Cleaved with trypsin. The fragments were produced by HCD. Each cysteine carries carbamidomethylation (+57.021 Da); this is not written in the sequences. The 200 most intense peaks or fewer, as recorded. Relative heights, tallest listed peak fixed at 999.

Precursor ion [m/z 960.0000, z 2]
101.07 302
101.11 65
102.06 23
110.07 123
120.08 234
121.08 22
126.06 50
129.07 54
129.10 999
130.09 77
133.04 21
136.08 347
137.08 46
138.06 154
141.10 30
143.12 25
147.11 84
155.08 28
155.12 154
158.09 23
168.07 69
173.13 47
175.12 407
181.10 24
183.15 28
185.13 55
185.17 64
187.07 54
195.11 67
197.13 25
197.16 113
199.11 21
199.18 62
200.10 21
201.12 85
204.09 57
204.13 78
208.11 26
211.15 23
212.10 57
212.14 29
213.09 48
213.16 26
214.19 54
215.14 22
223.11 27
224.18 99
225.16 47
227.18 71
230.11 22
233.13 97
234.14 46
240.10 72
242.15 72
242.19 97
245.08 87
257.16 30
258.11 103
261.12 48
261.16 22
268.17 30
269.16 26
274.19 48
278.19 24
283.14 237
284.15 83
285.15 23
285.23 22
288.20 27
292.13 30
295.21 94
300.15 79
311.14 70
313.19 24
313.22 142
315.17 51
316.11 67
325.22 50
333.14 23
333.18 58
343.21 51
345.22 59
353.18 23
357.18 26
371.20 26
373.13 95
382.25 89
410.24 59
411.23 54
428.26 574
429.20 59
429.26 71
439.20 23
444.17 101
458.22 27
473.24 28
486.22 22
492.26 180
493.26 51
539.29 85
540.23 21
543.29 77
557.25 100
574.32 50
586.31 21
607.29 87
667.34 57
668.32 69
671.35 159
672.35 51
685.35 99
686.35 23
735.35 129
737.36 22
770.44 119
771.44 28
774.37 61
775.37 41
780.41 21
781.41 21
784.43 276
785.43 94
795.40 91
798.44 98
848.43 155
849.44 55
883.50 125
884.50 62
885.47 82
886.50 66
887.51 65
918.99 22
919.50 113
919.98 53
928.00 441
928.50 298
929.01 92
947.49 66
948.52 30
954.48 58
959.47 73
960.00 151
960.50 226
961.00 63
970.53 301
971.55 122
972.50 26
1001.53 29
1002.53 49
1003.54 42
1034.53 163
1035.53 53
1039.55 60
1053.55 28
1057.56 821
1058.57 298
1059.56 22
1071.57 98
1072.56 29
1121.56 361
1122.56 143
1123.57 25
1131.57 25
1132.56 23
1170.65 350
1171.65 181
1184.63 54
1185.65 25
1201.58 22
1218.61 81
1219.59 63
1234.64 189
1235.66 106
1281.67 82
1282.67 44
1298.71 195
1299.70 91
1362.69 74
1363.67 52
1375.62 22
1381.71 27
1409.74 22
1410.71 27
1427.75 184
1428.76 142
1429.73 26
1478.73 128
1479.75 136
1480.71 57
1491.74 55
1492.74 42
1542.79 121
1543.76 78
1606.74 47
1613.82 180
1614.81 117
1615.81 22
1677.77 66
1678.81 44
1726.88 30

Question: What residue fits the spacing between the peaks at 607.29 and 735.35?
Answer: Taking the difference yields 128.06, in agreement with glutamine (Q), residue mass 128.06.

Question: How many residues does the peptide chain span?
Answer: Residues: 17.

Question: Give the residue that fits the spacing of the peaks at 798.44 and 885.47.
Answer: Gap 87.03: serine (S), residue mass 87.03.

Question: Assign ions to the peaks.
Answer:
175.12: y1 +R
274.19: y2 +V
345.22: y3 +A
492.26: y4 +M(ox)
607.29: y5 +D
735.35: y6 +Q
848.43: y7 +I
947.49: y8 +V
1034.53: y9 +S
1121.56: y10 +S
1234.64: y11 +L
1362.69: y12 +Q
1491.74: y13 +E
242.19: b2 +KL
313.22: b3 +A
685.35: b6 +DEQ
798.44: b7 +L
885.47: b8 +S
972.50: b9 +S
1071.57: b10 +V
1427.75: b13 +IQD
158.09: y1-NH3
257.16: y2-NH3
428.26: y4-CH4SO
543.29: y5-CH4SO
671.35: y6-CH4SO
784.43: y7-CH4SO
883.50: y8-CH4SO
970.53: y9-CH4SO
1057.56: y10-CH4SO
1170.65: y11-CH4SO
1298.71: y12-CH4SO
1542.79: y14-CH4SO
1613.82: y15-CH4SO
224.18: b2-H2O
225.16: b2-NH3
295.21: b3-H2O
410.24: b4-H2O
411.23: b4-NH3
539.29: b5-H2O
667.34: b6-H2O
668.32: b6-NH3
780.41: b7-H2O
954.48: b9-H2O
1053.55: b10-H2O
1409.74: b13-H2O
1410.71: b13-NH3
1726.88: b16-H2O
101.11: a1
214.19: a2
285.23: a3
770.44: a7
928.00: prec-CH4SO 2+
960.00: prec 2+
300.15: internal-LAD
316.11: internal-ADE
353.18: internal-EQL-H2O
357.18: internal-IQD
371.20: internal-EQL
373.13: internal-DEQ
429.20: internal-LADE
444.17: internal-ADEQ
458.22: internal-EQLS
101.07: immonium Q
102.06: immonium E
429.26: y4-CH4SO isotope
493.26: y4 isotope
672.35: y6-CH4SO isotope
686.35: b6 isotope
771.44: a7 isotope
785.43: y7-CH4SO isotope
849.44: y7 isotope
884.50: y8-CH4SO isotope
928.50: prec-CH4SO 2+ isotope
960.50: prec 2+ isotope
961.00: prec 2+ 2nd isotope
1035.53: y9 isotope
1058.57: y10-CH4SO isotope
1059.56: y10-CH4SO 2nd isotope
1122.56: y10 isotope
1123.57: y10 2nd isotope
1171.65: y11-CH4SO isotope
1235.66: y11 isotope
1428.76: b13 isotope
1492.74: y13 isotope
1614.81: y15-CH4SO isotope
1615.81: y15-CH4SO 2nd isotope

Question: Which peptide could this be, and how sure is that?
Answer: KLADEQLSSVIQDM(ox)AVR [very high]

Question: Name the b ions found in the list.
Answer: b2, b3, b6, b7, b8, b9, b10 and b13.

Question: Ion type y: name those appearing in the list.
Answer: y1, y2, y3, y4, y5, y6, y7, y8, y9, y10, y11, y12 and y13.

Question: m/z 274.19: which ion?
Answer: m/z 274.19 is labelled y2, which refers to the last 2 residues (VR), charge 1+.

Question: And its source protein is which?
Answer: sn-1-specific diacylglycerol lipase ABHD11 (ABHD11, Q8NFV4), residues 191 to 207.